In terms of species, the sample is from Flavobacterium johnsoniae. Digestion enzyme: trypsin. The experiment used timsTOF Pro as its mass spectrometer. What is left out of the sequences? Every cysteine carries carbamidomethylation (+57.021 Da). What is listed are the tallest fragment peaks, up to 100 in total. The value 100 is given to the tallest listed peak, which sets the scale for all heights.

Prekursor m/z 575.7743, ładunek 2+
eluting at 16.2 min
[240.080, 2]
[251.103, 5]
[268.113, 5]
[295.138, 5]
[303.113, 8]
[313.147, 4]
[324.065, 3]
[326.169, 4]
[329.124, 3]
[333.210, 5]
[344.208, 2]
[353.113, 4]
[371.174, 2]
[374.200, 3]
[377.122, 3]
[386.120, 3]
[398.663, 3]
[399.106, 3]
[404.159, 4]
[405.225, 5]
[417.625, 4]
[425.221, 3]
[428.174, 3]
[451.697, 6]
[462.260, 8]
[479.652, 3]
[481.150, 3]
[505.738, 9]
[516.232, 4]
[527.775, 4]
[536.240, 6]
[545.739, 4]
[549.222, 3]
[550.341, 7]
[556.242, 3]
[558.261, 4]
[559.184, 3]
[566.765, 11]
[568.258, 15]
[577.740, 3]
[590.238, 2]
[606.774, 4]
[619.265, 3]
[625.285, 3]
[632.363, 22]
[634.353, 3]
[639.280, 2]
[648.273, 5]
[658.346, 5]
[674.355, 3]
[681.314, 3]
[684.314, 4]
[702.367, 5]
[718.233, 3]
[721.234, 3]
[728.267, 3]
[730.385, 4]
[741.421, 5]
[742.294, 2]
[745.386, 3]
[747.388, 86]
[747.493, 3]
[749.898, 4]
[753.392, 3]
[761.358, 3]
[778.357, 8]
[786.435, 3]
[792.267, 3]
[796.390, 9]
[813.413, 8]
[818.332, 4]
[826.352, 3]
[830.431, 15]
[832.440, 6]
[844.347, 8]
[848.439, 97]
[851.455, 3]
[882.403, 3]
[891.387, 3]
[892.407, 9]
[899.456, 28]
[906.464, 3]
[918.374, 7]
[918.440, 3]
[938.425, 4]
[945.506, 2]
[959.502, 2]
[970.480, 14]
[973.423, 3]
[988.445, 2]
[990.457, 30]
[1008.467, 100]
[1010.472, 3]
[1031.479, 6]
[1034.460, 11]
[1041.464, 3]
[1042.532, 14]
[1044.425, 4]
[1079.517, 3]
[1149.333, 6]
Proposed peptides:
- AACTN(+0.98)GIESVK	near certain
Modifications: deamidation on N5
Calculated mass: 1149.5336 Da
Mass error: +0.4 ppm
Backbone bonds with an ion: 7 of 10
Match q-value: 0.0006
Ions assigned: 303.113 b3; 333.210 y3; 374.200 y7++; 404.159 b4; 462.260 y4; 559.184 b6-NH3; 566.765 prec-H2O++; 632.363 y6; 747.388 y7; 818.332 b8; 830.431 y8-H2O; 848.439 y8; 990.457 y9-H2O; 1008.467 y9; 1079.517 y10